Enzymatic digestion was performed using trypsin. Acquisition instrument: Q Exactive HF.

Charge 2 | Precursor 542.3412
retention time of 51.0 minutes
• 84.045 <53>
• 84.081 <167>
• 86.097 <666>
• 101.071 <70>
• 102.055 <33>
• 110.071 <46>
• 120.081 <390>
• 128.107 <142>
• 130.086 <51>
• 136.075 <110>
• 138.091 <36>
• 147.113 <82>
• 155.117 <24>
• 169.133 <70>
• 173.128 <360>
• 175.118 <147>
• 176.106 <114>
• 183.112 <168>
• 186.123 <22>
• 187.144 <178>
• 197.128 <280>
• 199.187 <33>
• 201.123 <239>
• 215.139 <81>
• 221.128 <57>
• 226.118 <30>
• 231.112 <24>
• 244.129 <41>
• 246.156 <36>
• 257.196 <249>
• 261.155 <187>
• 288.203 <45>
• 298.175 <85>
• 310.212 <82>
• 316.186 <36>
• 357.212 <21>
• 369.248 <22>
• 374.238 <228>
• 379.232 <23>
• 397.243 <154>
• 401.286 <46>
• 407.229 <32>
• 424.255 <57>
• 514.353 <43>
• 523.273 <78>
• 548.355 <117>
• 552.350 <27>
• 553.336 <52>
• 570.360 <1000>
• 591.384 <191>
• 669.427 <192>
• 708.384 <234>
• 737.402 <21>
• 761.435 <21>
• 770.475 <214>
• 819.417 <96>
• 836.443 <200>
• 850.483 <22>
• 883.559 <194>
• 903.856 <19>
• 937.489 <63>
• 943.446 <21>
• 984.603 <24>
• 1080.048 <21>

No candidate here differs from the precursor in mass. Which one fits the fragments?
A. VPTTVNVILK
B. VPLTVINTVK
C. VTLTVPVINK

Choice C, VTLTVPVINK. Series b and y, matched ions: 4 for A, 4 for B and 9 for C.

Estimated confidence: 0.99
Annotated peaks: 147.11 y1, 261.16 y2, 374.24 y3, 570.36 y5, 669.43 y6, 770.48 y7, 883.56 y8, 984.60 y9, 201.12 b2, 130.09 y1-NH3, 244.13 y2-NH3, 357.21 y3-NH3, 553.34 y5-NH3, 183.11 b2-H2O, 397.24 b4-H2O, 173.13 a2, 169.13 VP-CO internal, 187.14 TL-CO internal, 197.13 VP internal, 215.14 TL internal, 298.18 TVP internal, 310.21 PVI internal, 316.19 TLT internal, 424.26 PVIN internal, 84.08 imm K-NH3, 86.10 imm L/I
Probable second peptide in the scan: FTQC[+57.0215]FILR (2+, m/z 542.78): 175.12 y1, 288.20 y2, 401.29 y3, 548.36 y4, 708.38 y5, 836.44 y6, 937.49 y7